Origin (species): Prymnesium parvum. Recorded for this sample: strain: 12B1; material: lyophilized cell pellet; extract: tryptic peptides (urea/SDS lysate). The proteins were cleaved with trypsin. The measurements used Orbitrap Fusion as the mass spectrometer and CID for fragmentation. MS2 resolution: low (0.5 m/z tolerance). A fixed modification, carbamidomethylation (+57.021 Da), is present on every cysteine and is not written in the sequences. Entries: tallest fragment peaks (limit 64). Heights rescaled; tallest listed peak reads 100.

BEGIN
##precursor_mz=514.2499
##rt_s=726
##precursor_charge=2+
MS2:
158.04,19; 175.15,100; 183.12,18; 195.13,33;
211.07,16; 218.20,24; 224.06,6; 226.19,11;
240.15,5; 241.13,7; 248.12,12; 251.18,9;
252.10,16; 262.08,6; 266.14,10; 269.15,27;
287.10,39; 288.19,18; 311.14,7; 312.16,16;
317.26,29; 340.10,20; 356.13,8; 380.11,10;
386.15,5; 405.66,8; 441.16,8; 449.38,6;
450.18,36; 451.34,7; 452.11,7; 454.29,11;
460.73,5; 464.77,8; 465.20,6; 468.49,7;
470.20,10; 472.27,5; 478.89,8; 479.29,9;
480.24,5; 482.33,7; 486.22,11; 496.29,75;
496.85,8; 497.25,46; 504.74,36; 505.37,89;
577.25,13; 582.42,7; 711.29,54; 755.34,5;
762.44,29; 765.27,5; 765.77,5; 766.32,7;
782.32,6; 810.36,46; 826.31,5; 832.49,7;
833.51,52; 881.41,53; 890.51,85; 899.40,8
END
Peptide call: HGANAMEVAK (confidence 99%)
Mods: none; Elemental formula: C42H70N14O14S; Share of listed intensity explained: 44%; Bonds covered: 9 of 9; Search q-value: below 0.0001; Protein match: cystathionine gamma-lyase (AB1Y20_014400, A0AB34IG40); Residues: 360-369; Species: Prymnesium parvum; Precursor neutral mass: 1026.485 Da; Stretches of unproven order: none
What each peak is:
precursor-H2O++	505.37
y9	890.51
b7	711.29
b9	881.41
y8	833.51
b8	810.36
b2	195.13
y3	317.26
y7	762.44
y2	218.20
y5	577.25
b3-H2O	248.12
b5++	226.19
b3	266.14
b4	380.11
b6	582.42